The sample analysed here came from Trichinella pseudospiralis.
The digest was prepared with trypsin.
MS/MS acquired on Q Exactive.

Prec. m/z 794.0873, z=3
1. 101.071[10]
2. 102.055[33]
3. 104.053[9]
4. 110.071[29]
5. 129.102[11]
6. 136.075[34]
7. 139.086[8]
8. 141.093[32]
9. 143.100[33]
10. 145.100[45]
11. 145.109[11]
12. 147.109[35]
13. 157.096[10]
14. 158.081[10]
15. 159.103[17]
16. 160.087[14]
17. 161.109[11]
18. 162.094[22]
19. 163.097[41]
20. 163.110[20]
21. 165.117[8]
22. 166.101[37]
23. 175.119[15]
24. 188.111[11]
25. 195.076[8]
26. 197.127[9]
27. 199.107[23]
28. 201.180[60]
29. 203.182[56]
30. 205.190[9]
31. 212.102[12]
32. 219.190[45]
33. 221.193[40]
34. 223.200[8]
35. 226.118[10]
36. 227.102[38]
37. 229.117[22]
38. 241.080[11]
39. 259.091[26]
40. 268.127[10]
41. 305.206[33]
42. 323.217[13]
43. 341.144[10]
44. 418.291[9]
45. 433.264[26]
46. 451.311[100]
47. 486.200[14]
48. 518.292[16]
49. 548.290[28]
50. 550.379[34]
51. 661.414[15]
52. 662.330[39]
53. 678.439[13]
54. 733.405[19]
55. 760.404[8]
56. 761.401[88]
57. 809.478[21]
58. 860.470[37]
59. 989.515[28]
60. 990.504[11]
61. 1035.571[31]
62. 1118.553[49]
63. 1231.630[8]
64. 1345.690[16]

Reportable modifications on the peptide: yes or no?
Yes. Reportable: an iTRAQ 8-plex tag on the N-terminus and an iTRAQ 8-plex tag on K16.

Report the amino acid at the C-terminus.
The residue is lysine (K).

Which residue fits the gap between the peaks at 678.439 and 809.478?
The spacing of 131.039 matches methionine (M), whose residue mass is 131.040.

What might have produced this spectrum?
[+304.2054]-QDGGVVEEINPEMQVK[+304.2054] - 0.99

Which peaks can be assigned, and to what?
101.07 Q immonium, 102.06 E immonium, 104.05 M immonium, 341.14 internal NPE, 433.26 b1, 451.31 y1, 486.20 internal PEMQ, 518.29 y6^2, 548.29 b2, 550.38 y2, 661.41 y3-17, 662.33 b4, 678.44 y3, 733.41 a5, 761.40 b5, 809.48 y4, 860.47 b6, 989.52 b7, 1035.57 y6, 1118.55 b8, 1231.63 b9, 1345.69 b10

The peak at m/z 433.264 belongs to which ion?
m/z 433.264 is identified as b1, representing the first residue (Q), charge 1+.

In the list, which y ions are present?
y1, y2, y3, y4 and y6.

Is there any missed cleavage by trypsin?
Count: 0.